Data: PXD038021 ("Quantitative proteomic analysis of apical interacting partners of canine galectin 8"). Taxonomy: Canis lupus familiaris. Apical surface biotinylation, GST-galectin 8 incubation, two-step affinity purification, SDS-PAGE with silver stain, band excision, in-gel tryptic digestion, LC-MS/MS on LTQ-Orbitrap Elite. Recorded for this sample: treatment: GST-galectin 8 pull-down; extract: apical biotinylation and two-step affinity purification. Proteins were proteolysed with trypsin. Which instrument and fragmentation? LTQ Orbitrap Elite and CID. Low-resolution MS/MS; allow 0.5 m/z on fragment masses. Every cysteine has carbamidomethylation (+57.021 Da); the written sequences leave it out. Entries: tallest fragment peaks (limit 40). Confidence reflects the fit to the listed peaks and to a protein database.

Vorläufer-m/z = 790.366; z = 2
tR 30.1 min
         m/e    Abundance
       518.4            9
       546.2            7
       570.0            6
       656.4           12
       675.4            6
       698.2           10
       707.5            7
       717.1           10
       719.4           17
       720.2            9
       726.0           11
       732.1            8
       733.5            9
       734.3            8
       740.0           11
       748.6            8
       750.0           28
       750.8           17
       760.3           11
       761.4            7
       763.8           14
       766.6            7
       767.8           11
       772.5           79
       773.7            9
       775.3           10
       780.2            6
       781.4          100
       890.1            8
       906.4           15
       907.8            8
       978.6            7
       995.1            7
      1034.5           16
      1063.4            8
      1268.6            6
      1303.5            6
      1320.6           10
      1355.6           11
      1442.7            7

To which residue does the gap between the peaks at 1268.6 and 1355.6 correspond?
Between the peaks lies a gap of 87.0, matching serine (S), for which the residue mass is 87.0.

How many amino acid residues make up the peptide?
A total of 15 residues.

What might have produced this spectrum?
  HSSAYGASVSDEELK | 0.99

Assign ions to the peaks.
546.2 (b5), 656.4 (b7-H2O), 781.4 (prec-H2O^2), 906.4 (y8), 1034.5 (y10), 1268.6 (y12), 1303.5 (b13-NH3), 1320.6 (b13), 1355.6 (y13), 1442.7 (y14)

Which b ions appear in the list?
b5 and b13.

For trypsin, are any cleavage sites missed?
There are none.